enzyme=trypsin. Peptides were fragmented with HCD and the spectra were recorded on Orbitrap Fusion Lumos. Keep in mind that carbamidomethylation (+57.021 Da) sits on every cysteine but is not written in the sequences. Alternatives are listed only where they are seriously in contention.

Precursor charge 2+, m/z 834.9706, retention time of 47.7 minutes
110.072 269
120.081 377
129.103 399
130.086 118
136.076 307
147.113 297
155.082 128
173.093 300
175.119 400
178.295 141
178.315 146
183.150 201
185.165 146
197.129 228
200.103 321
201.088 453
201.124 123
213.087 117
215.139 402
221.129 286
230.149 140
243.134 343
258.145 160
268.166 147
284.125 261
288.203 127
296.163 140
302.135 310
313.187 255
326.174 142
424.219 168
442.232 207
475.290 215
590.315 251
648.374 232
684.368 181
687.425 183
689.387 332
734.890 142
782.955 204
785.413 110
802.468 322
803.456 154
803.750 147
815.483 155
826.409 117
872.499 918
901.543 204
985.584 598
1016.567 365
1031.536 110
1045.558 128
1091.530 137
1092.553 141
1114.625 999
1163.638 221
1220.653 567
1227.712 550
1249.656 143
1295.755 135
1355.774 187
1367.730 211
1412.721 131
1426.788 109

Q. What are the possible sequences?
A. ELAQIELGQQSALLR - 99%

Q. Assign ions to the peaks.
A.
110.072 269 unassigned
120.081 377 unassigned
129.103 399 unassigned
130.086 118 unassigned
136.076 307 unassigned
147.113 297 unassigned
155.082 128 unassigned
173.093 300 unassigned
175.119 400 y(1)+
178.295 141 unassigned
178.315 146 unassigned
183.150 201 unassigned
185.165 146 unassigned
197.129 228 unassigned
200.103 321 unassigned
201.088 453 unassigned
201.124 123 unassigned
213.087 117 unassigned
215.139 402 a(2)+
221.129 286 unassigned
230.149 140 unassigned
243.134 343 b(2)+
258.145 160 unassigned
268.166 147 unassigned
284.125 261 unassigned
288.203 127 y(2)+
296.163 140 b(3)-H2O+
302.135 310 unassigned
313.187 255 internal LAQ
326.174 142 unassigned
424.219 168 b(4)-H2O+
442.232 207 b(4)+
475.290 215 unassigned
590.315 251 unassigned
648.374 232 unassigned
684.368 181 b(6)+
687.425 183 y(6)+
689.387 332 unassigned
734.890 142 unassigned
782.955 204 unassigned
785.413 110 unassigned
802.468 322 unassigned
803.456 154 unassigned
803.750 147 unassigned
815.483 155 y(7)+
826.409 117 unassigned
872.499 918 y(8)+
901.543 204 unassigned
985.584 598 y(9)+
1016.567 365 unassigned
1031.536 110 unassigned
1045.558 128 unassigned
1091.530 137 unassigned
1092.553 141 unassigned
1114.625 999 y(10)+
1163.638 221 unassigned
1220.653 567 unassigned
1227.712 550 y(11)+
1249.656 143 unassigned
1295.755 135 unassigned
1355.774 187 y(12)+
1367.730 211 unassigned
1412.721 131 unassigned
1426.788 109 y(13)+

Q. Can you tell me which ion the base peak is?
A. The peak at m/z 1114.625 comes from y(10)+, that is, the last 10 residues (ELGQQSALLR), charge 1+.